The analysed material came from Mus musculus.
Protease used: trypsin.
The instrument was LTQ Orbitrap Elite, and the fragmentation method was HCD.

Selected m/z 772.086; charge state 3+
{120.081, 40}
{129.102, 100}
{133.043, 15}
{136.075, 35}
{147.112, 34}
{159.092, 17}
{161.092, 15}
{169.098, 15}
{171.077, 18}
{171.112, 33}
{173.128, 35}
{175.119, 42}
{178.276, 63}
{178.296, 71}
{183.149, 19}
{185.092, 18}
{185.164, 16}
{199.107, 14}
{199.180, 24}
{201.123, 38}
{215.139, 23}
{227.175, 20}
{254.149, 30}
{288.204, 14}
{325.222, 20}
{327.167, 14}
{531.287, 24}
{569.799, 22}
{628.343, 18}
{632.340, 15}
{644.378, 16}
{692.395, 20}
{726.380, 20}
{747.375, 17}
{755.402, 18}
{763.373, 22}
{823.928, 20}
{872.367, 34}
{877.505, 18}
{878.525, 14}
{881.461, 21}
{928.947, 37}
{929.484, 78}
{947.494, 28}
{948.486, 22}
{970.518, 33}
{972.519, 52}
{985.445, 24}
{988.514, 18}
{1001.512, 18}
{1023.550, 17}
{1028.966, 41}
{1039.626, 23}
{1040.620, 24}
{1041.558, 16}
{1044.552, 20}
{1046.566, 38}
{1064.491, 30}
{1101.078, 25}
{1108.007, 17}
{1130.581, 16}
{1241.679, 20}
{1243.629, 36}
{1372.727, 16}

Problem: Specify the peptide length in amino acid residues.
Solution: It has 20 residues.

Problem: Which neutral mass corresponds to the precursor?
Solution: Subtract 1.00728 from the m/z and multiply the result by 3: 2313.236 Da.

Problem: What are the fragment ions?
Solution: 120.081 (immonium F), 171.112 (b2), 175.119 (y1), 254.149 (b3-H2O), 288.204 (y2), 531.287 (y4), 644.378 (y5), 755.402 (y6-NH3), 823.928 (y13++), 948.486 (b17-NH3++), 972.519 (y16++), 1001.512 (y8), 1101.078 (y19++), 1243.629 (y10)

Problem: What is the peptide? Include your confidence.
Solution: IGTVSPLFQKLENDQIENLR
Reliability: 99%

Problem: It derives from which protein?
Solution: Methionine--tRNA ligase, cytoplasmic (Mars1, Q68FL6), residues 797 to 816.

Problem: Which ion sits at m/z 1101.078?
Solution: m/z 1101.078, ion y19++, the last 19 residues (GTVSPLFQKLENDQIENLR), charge 2+.

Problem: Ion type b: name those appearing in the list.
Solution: b2.

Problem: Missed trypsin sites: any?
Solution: The peptide has 1, after K10.